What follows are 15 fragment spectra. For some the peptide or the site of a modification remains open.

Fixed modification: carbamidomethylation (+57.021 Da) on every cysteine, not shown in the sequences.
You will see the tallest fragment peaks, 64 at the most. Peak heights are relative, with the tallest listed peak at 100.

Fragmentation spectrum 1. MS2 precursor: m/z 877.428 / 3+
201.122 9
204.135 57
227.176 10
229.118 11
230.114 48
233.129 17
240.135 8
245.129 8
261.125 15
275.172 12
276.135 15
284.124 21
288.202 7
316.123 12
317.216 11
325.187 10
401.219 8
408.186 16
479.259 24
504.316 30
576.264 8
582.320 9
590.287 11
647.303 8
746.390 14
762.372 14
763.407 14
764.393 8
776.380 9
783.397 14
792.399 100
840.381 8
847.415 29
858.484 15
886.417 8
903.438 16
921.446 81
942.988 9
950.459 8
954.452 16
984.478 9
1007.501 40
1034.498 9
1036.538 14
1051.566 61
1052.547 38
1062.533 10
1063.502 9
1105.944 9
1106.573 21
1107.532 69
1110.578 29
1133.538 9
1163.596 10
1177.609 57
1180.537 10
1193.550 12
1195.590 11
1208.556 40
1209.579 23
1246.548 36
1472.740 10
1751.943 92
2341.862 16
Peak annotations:
- y2, 204.14
- y4, 479.26
- y4++, 240.14
- y7, 792.40
- y8, 921.45
- y9, 1107.53
- y10, 1208.56
- b2, 230.11
- b7, 763.41
- b10, 1062.53
- y5-NH3, 590.29
- y8-H2O, 903.44
- y18-H2O++, 1063.50
- b3-H2O, 325.19
- b6-H2O, 582.32
- b8-H2O, 858.48
- internal-LTW, 401.22
Ranked matches:
- TQLGSIYIDASCLTWEGQQFQGK (prob. 90%)
From protein: Nuclear transport factor 2 isoform X1 (nutf2, A0AC58HTA0)
Order not shown by the fragments: T1-Q2, L3-Y7, I8-A10, S11-L13, G17-Q19, F20-Q21, G22-K23

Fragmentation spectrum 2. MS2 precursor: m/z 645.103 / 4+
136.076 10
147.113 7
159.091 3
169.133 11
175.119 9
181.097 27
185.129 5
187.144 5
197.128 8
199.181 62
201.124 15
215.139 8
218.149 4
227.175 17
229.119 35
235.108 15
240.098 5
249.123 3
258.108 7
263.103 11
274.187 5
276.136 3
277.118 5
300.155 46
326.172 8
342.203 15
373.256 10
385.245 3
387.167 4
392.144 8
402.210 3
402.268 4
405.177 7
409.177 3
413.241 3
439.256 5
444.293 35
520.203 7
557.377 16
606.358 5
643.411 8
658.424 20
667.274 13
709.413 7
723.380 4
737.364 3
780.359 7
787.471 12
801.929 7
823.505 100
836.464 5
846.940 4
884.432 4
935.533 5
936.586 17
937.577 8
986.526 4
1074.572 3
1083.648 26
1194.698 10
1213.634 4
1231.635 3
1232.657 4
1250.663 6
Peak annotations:
- y1, 175.12
- y2, 274.19
- y3, 373.26
- y4, 444.29
- y5, 557.38
- y6, 658.42
- y7, 787.47
- b2, 229.12
- b3, 300.16
- b4, 413.24
- y12-H2O, 1232.66
- y20-NH3++, 1074.57
- a2, 201.12
- a4, 385.25
- internal-PVE, 326.17
- internal-VEL, 342.20
- internal-LPVE, 439.26
Ranked matches:
- VEALPVELPEHIASASFETLAVVR (prob. 90%)
From protein: Vitellogenin 5 precursor (vtg5, A0A8M1N6R0)
Order not shown by the fragments: V1-E2, P5-F17

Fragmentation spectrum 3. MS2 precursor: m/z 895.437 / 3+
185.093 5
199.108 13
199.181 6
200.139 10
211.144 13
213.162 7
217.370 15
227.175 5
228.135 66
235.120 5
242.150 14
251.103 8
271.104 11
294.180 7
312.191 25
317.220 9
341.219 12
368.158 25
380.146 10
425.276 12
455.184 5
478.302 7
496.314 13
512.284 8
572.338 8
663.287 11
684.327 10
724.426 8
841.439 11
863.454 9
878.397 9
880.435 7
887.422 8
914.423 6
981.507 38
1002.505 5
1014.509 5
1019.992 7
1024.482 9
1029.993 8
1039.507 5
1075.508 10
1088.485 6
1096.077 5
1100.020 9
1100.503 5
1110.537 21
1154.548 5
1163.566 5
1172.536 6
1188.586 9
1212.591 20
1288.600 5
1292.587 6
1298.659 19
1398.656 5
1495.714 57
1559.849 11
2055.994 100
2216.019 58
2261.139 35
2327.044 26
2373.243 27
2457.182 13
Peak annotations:
- y2, 271.10
- y3, 368.16
- y4, 455.18
- y6, 663.29
- y10, 1075.51
- y18, 2055.99
- y19, 2216.02
- y20++, 1172.54
- y21, 2457.18
- b2, 228.14
- b3, 341.22
- y16-H2O++, 914.42
- y18-NH3++, 1019.99
- y19-NH3++, 1100.02
- y20-NH3, 2327.04
- b17-H2O++, 1002.51
- a2, 200.14
- internal-SP, 185.09
- internal-LL-CO, 199.18
- internal-PI, 211.14
- internal-LL, 227.18
- internal-PH, 235.12
- internal-IQ, 242.15
Ranked matches:
- LNIQCPIECLRPDLLADAHSPHD (prob. 90%)
From protein: Fibronectin (fn1a, B0S602)
Order not shown by the fragments: L1-N2, P6-D13, L14-D17, A18-H19, H22-D23

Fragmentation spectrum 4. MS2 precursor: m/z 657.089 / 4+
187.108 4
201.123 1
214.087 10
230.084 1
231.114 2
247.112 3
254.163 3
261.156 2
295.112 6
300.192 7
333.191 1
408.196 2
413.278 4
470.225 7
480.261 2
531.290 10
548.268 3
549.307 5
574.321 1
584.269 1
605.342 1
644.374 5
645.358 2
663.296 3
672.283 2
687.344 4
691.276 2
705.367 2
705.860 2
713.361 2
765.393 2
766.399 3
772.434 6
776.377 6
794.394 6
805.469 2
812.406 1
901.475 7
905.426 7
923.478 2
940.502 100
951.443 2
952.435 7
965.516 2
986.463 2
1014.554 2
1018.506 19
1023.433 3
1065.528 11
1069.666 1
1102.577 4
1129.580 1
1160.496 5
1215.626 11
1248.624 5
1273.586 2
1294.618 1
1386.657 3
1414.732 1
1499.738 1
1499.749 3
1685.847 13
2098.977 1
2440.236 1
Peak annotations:
- y2, 333.19
- y5, 687.34
- y7, 940.50
- y12++, 705.37
- b2, 187.11
- b3, 300.19
- b4, 413.28
- b9, 965.52
- b10, 1102.58
- b13, 1414.73
- b16, 1685.85
- y7-NH3, 923.48
- internal-PR, 254.16
- internal-PTGVD, 470.23
- internal-PRPEQW, 794.39
Ranked matches:
- SVILLHACAHNPTGVDPRPEQWK (prob. 90%)
Order not shown by the fragments: S1-V2, L5-A9, P12-T13, G14-D16, P17-R18, P19-Q21, W22-K23

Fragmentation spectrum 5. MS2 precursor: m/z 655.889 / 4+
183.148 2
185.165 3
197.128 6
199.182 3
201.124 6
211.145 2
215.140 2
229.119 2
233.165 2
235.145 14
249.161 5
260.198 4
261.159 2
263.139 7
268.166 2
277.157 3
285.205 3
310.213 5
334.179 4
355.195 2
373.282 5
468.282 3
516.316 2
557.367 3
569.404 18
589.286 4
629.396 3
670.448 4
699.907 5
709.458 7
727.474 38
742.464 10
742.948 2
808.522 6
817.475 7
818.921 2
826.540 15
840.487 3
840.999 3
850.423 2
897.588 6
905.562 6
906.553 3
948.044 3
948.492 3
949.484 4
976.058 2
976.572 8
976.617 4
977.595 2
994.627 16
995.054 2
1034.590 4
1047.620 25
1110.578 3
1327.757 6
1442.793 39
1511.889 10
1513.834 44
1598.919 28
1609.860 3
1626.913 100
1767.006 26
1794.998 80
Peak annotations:
- y2, 260.20
- y3, 373.28
- y5, 569.40
- y5++, 285.21
- y6, 670.45
- y7, 727.47
- y8, 826.54
- y9, 897.59
- y10, 994.63
- b10, 1327.76
- b11, 1442.79
- b12, 1513.83
- b13, 1626.91
- b15, 1795.00
- b17++, 976.06
- y7-H2O, 709.46
- y8-H2O, 808.52
- y10-H2O, 976.62
- y10-NH3, 977.60
- a13, 1598.92
- a15, 1767.01
- internal-LP-CO, 183.15
- internal-PV, 197.13
- internal-LD-CO, 201.12
- internal-LP, 211.15
- internal-LD, 229.12
- internal-VY-CO, 235.15
- internal-VY, 263.14
- internal-PAV, 268.17
- internal-PVI, 310.21
- internal-VGTP, 355.20
Ranked matches:
- DKPVYRRWLLDALPAVGTPVIIK (prob. 99%)
Order not shown by the fragments: D1-L10, P19-V20, I22-K23

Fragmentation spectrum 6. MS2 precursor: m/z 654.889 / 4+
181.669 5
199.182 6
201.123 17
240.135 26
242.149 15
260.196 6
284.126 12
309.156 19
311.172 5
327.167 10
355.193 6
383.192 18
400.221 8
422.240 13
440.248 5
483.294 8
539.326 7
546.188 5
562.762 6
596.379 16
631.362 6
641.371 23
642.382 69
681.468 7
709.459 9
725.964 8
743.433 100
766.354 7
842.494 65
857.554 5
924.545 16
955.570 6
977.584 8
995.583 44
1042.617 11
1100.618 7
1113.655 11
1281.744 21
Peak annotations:
- y2, 260.20
- y6, 642.38
- y7, 743.43
- y8, 842.49
- y9, 955.57
- y10, 1042.62
- y11, 1113.66
- y13, 1281.74
- y13++, 641.37
- b3, 242.15
- b5, 483.29
- b6, 596.38
- b7, 709.46
- b10, 924.55
- b11, 995.58
- b11-H2O, 977.58
- a7, 681.47
- internal-LS, 201.12
- internal-PAA, 240.14
- internal-PAD, 284.13
- internal-PAAS, 327.17
- internal-PADV, 383.19
- internal-PAASL, 440.25
Ranked matches:
- LGALQLLSAGAIAGVPAASLVTPADVIK (prob. 99%)
From protein: Calcium-binding mitochondrial carrier protein Aralar1 (slc25a12, Q6PFM3)
Order not shown by the fragments: L1-A3, L4-Q5, S8-G10, I12-V15, P16-A17, P23-V26, I27-K28

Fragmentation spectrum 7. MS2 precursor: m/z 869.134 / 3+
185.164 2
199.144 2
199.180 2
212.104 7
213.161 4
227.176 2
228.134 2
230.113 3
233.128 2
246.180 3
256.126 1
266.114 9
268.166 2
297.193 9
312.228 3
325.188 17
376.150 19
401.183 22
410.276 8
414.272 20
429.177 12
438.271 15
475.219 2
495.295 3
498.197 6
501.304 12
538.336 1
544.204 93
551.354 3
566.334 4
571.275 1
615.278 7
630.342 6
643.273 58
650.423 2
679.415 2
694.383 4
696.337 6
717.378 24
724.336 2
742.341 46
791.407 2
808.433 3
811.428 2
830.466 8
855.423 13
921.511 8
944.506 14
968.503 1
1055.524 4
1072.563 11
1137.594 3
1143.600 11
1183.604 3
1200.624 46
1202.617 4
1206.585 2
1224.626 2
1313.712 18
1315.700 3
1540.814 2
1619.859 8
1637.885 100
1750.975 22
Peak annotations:
- y2, 246.18
- y4, 414.27
- y5, 501.30
- y6, 630.34
- y7, 717.38
- y8, 830.47
- y9, 944.51
- y10, 1072.56
- y11, 1143.60
- y12, 1200.62
- y13, 1313.71
- y17, 1637.89
- y18, 1750.98
- b3, 266.11
- b4, 429.18
- b5, 544.20
- b6, 643.27
- b7, 742.34
- b8, 855.42
- b9, 968.50
- y12-NH3, 1183.60
- b7-H2O, 724.34
- a4, 401.18
- a6, 615.28
- internal-VL-CO, 185.16
- internal-VV, 199.14
- internal-LL-CO, 199.18
- internal-PGG, 212.10
- internal-VL, 213.16
- internal-LL, 227.18
- internal-NL, 228.13
- internal-LPG, 268.17
- internal-VVL, 312.23
- internal-LPGG, 325.19
- internal-PYD, 376.15
- internal-PGGLL, 438.27
- internal-PYDV, 475.22
- internal-PGGLLG, 495.30
Ranked matches:
- (-17.03)-QGPYDVVLLPGGLLGAQNLSESPAVK (prob. 99%)
From protein: Parkinson disease protein 7 homolog (park7, Q5XJ36)
Order not shown by the fragments: Q1-P3, P10-L13, P23-A24, V25-K26

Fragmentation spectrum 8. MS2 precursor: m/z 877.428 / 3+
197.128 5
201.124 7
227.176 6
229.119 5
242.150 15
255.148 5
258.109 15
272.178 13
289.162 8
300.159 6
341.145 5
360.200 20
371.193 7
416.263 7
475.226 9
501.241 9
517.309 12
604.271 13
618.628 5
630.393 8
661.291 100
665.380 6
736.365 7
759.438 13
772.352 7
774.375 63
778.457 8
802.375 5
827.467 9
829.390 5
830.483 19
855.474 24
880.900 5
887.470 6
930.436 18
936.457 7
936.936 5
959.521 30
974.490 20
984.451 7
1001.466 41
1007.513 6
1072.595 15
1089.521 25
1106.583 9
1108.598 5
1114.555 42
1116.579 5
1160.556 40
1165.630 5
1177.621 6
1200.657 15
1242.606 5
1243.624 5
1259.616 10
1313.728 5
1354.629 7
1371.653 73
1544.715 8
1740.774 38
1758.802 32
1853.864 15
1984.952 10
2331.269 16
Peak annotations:
- y3, 289.16
- y4, 360.20
- y5, 475.23
- y6, 604.27
- y7, 661.29
- y8, 774.38
- y10, 974.49
- y11, 1089.52
- y12, 1160.56
- y13, 1259.62
- b8, 802.38
- b10, 930.44
- b11, 1001.47
- b12, 1114.56
- b13, 1242.61
- b14, 1371.65
- b11-NH3, 984.45
- b14-NH3, 1354.63
- internal-SL, 201.12
- internal-LL, 227.18
- internal-EV, 229.12
- internal-LQ, 242.15
- internal-QE, 258.11
- internal-PGGE, 341.15
- internal-LQE, 371.19
Ranked matches:
- YPGGEANLGAALQEVADSLLGEDAGGR (prob. 99%)
From protein: Uncharacterized protein col6a3 isoform X1 (col6a3, A0AC58GGD6)
Order not shown by the fragments: Y1-L8, G9-A10, S18-L19, G25-R27

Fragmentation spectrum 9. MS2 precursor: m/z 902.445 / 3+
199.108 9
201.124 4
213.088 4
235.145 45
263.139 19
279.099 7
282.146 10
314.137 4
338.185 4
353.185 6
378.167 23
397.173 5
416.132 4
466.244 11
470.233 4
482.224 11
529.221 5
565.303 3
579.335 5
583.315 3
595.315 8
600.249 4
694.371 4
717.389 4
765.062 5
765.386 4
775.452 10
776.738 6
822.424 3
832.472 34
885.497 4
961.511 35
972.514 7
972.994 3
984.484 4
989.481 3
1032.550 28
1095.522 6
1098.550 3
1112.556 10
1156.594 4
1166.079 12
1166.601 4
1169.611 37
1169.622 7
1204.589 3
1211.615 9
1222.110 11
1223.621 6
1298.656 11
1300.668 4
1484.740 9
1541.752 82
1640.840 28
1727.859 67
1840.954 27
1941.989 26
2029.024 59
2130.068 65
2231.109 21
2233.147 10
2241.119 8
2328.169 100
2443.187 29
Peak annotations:
- y2, 338.19
- y3, 466.24
- y4, 579.34
- y6, 775.45
- y7, 832.47
- y8, 961.51
- y9, 1032.55
- y10, 1169.61
- y11, 1298.66
- y12, 1484.74
- y13, 1541.75
- y14, 1640.84
- y15, 1727.86
- y16, 1840.95
- y17, 1941.99
- y18, 2029.02
- y19, 2130.07
- y20, 2231.11
- y21, 2328.17
- y22, 2443.19
- y22++, 1222.11
- b2, 263.14
- b3, 378.17
- a2, 235.15
- internal-PT, 199.11
- internal-LS, 201.12
- internal-DP, 213.09
- internal-YD, 279.10
- internal-DPT, 314.14
Ranked matches:
- VYDPTTSTLSVGWEHAEGPVIQYR (prob. 99%)
From protein: Collagen alpha-1(XII) chain (col12a1a, A0AB32TBL0)
Order not shown by the fragments: V1-Y2, P19-V20, Y23-R24

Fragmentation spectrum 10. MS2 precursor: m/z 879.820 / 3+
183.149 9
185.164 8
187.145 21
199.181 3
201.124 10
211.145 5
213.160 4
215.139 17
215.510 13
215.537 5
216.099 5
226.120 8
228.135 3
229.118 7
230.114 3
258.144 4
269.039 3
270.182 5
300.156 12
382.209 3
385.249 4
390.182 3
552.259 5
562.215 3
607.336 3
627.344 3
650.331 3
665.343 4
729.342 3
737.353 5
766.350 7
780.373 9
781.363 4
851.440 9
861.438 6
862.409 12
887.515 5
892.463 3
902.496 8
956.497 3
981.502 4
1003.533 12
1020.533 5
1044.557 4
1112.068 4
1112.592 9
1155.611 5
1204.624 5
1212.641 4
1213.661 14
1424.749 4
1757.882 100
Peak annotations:
- y9, 902.50
- y10, 1003.53
- y12, 1213.66
- y12++, 607.34
- y24++, 1155.61
- b2, 215.14
- b15, 1424.75
- y2-H2O, 258.14
- a2, 187.15
- internal-AVE, 300.16
Ranked matches:
- TLLSALASALHTSSAPITGQLSAAVEK (prob. 60%)

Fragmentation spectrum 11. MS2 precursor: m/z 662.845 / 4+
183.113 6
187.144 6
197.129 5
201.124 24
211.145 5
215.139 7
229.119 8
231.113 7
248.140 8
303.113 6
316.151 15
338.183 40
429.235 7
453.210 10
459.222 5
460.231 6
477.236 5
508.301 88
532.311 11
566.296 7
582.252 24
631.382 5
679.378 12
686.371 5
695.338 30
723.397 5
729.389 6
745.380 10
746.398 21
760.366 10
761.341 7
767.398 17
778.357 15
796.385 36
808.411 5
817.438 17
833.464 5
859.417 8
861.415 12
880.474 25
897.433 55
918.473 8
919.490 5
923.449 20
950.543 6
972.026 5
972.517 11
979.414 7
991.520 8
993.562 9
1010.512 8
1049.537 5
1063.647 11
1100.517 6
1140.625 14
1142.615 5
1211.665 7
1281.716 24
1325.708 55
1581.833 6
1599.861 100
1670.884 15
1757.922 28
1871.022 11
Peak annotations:
- y4, 508.30
- y6, 767.40
- y7, 880.47
- y8, 993.56
- y9, 1140.63
- y10, 1211.67
- y12++, 723.40
- y14, 1599.86
- y15, 1670.88
- y16, 1757.92
- y17, 1871.02
- b7, 778.36
- b4-NH3, 459.22
- b7-NH3, 761.34
- a2, 248.14
- internal-CAA, 303.11
- internal-PGPHA, 460.23
Ranked matches:
- QFSLCAALSAPGPHAFLLCVPVHR (prob. 90%)
From protein: Si:dkeyp-69e1.8 (si:dkeyp-69e1.8, A0A8M2BB16)
Order not shown by the fragments: Q1-A7, P11-G12, P13-H14, C19-V20, P21-R24

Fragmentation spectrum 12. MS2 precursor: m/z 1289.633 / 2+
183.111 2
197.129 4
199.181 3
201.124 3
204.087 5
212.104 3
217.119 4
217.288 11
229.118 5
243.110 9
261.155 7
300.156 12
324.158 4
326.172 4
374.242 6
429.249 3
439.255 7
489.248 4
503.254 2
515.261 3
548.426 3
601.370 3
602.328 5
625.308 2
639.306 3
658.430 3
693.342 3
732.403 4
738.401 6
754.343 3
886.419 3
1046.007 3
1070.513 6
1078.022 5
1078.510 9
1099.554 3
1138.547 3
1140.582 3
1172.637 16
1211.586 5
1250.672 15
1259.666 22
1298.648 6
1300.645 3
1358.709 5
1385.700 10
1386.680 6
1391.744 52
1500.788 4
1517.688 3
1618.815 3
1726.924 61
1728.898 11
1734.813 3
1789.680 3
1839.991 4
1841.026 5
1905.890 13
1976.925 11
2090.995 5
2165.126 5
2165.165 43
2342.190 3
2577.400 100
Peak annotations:
- y2, 261.16
- y3, 374.24
- y5, 601.37
- y6, 732.40
- y10, 1172.64
- y11, 1259.67
- y12, 1358.71
- y14, 1618.82
- y17, 1905.89
- y18, 1976.93
- b4, 489.25
- b5, 602.33
Ranked matches:
- VFNQLAGDDMEVSPTELMNILNK (prob. 99%)
From protein: Calpain small subunit 1a (capns1a, Q1LYC9)
Order not shown by the fragments: V1-Q4, G7-D9, M10-E11, P14-L17, N19-I20, N22-K23

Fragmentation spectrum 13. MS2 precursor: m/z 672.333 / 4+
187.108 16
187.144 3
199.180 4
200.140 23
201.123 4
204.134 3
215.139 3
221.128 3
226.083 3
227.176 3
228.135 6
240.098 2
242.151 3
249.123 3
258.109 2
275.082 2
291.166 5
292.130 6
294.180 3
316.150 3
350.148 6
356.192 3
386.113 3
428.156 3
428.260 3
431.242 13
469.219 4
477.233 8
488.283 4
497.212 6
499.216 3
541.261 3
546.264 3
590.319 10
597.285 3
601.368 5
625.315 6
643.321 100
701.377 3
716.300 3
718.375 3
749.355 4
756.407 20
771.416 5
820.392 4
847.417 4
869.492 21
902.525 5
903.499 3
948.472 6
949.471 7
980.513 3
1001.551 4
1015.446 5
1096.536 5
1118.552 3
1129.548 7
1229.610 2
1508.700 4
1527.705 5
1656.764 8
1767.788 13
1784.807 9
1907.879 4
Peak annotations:
- y2, 294.18
- y3, 431.24
- y4, 546.26
- y5, 643.32
- y6, 756.41
- y7, 869.49
- b2, 187.11
- b3, 316.15
- b21+++, 847.42
- y5-H2O, 625.32
- y8-NH3, 980.51
- b13-H2O, 1508.70
- internal-IL-CO, 199.18
- internal-NL-CO, 200.14
- internal-LS, 201.12
- internal-IL, 227.18
- internal-NL, 228.14
- internal-QL, 242.15
- internal-NC, 275.08
- internal-YQ, 292.13
- internal-PDH, 350.15
- internal-PDHF, 497.21
Ranked matches:
- SVENCVCILHNLSYQLIPDHFK (prob. 90%)
From protein: Plakophilin-1 (pkp1a, A0AC58IN96)
Order not shown by the fragments: S1-V2, N4-Q15

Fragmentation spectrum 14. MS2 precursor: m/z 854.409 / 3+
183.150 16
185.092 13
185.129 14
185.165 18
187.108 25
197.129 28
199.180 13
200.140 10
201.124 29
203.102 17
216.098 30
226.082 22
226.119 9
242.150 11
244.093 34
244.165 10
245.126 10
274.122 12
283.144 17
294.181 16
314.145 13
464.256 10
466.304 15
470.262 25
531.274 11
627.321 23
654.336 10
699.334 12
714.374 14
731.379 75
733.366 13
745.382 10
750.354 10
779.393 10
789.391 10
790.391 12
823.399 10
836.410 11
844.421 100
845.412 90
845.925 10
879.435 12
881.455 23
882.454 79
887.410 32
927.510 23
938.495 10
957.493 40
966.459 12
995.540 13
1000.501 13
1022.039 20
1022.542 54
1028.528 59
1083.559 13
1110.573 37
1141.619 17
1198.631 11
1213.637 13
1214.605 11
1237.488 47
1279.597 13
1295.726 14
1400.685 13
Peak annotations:
- y6, 750.35
- y7, 887.41
- y8, 1000.50
- y13++, 789.39
- y14++, 845.93
- y15++, 881.46
- y18++, 1022.04
- b2, 244.09
- y4-H2O, 531.27
- y10-CH4SO, 1198.63
- y12-CH4SO, 1400.69
- b2-H2O, 226.08
- a2, 216.10
Ranked matches:
- NECDPALALLSDYVLHNSNIM(+15.99)R (prob. 90%)
From protein: 26S proteasome non-ATPase regulatory subunit 2 (psmd2, Q6PHK7)
Order not shown by the fragments: N1-E2, C3-D4, P5-L7, L10-V14, N17-R22

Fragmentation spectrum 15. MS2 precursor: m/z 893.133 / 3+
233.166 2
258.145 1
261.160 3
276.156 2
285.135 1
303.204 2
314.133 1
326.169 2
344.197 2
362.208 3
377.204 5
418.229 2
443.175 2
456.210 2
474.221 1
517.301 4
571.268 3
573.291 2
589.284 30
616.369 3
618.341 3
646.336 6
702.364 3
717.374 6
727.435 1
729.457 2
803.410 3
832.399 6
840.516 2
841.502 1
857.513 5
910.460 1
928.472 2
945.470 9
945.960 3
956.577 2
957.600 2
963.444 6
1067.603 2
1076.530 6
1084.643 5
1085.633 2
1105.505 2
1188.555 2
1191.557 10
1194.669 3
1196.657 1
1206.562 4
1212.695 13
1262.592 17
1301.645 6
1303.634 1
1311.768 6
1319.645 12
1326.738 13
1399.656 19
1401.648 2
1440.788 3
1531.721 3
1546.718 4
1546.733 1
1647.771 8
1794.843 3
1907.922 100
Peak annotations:
- y2, 276.16
- y7++, 456.21
- b3, 258.15
- b5, 474.22
- b6, 573.29
- b9, 928.47
- b9-H2O, 910.46
Ranked matches:
- LGSSEVQQVQLVVDGVKLM(+15.99)VEM(+15.99)EK (prob. 90%)
From protein: creatine kinase (ckmb, A8E5L0)
Order not shown by the fragments: L1-S3, S4-E5, Q7-V9, Q10-K17, L18-M22, E23-K24

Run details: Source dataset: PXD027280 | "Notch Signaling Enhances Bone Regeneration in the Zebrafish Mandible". Taxon: Danio rerio. Digestion of the proteins employed trypsin. Spectra from Q Exactive HF. Fragment peaks have been charge-reduced to 1+ wherever their charge could be determined.